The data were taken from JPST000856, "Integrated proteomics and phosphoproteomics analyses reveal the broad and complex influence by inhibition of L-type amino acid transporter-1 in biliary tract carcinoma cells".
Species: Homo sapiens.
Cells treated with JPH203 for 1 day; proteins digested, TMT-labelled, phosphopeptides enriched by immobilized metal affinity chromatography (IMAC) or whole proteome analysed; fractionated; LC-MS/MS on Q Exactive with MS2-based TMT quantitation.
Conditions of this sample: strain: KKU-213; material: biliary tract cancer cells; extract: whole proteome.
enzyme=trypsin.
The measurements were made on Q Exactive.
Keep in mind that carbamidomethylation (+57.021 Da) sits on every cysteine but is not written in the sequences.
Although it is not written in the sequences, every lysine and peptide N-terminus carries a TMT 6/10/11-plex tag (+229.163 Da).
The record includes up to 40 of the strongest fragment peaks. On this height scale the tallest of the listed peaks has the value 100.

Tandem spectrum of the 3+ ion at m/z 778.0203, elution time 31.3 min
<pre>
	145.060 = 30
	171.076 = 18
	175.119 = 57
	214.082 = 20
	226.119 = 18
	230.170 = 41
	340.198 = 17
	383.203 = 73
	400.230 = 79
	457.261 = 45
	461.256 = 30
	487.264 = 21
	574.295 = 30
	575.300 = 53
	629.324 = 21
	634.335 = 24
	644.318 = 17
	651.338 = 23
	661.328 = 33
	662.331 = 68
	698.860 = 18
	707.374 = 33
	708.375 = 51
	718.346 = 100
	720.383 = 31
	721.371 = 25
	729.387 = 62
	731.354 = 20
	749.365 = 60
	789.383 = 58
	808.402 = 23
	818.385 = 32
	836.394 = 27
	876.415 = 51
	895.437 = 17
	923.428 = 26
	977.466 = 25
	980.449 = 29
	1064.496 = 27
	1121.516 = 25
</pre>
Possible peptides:
1) SSGNSSSSGSGSGSTSAGSSSPGAR, probability 99%
PTMs: only the fixed ones | Molecular formula: C84[13C]4H147N30[15N]O43 | Precursor error: +0.7 ppm | Matched intensity: 77% | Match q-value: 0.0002 | Protein: Aspartyl/asparaginyl beta-hydroxylase (ASPH, Q12797) | Order not fixed by the main ion series: S1-G3, S10-S12, P22-A24
Matched peaks:
175.119 y1
400.230 y4
487.264 y5
574.295 y6
661.328 y7
718.346 y8
789.383 y9
876.415 y10
977.466 y11
1064.496 y12
1121.516 y13
461.256 b3
575.300 b4
662.331 b5
749.365 b6
836.394 b7
923.428 b8
980.449 b9
383.203 y4-NH3
644.318 b5-H2O
731.354 b6-H2O
818.385 b7-H2O
634.335 a5
721.371 a6
808.402 a7
895.437 a8
145.060 int. SG
226.119 int. PGA
230.170 cleaved tag